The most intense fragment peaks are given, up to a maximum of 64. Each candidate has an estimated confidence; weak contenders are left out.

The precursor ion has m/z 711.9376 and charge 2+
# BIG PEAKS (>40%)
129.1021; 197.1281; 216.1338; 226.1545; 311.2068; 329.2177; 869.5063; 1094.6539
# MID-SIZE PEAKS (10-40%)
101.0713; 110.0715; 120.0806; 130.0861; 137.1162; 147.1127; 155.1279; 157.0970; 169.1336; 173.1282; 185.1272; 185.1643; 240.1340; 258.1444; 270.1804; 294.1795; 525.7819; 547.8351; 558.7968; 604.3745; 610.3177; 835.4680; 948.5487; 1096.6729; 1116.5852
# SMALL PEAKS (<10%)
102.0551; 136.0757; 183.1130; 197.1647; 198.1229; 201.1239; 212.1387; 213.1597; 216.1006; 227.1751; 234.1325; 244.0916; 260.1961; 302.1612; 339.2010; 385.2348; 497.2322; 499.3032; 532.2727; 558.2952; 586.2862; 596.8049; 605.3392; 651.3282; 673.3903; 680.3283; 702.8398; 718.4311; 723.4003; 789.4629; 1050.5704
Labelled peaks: 101.0713 -> Imm-Q, 129.1021 -> y(1)-18, 130.0861 -> y(1)-17, 147.1127 -> y(1), 198.1229 -> b(2)-18, 216.1338 -> b(2), 260.1961 -> y(2), 311.2068 -> b(3)-18, 329.2177 -> b(3), 497.2322 -> internal-PVQD[Carbamidomethyl], 499.3032 -> y(8)^2+, 547.8351 -> y(9)^2+, 604.3745 -> y(10)^2+, 610.3177 -> internal-PVQD[Carbamidomethyl]L, 673.3903 -> y(5), 723.4003 -> internal-PVQD[Carbamidomethyl]LI, 869.5063 -> y(7), 1094.6539 -> y(9)
Best candidate: SKLPKPVQD[Carbamidomethyl]LIK (confidence 70%)
Neutral mass: 1421.861 Da

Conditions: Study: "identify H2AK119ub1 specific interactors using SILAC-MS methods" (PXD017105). The biological source of the sample is Homo sapiens. Experimental condition: strain: HEK293T; material: nuclear extract pull-down; extract: mononucleosome pull-down, in-gel digest; bait: H2AK119ub1 mononucleosome and unmodified H2A mononucleosome mixed. Protein cleavage by trypsin. Instrument used: Q Exactive. Fragmentation used: HCD.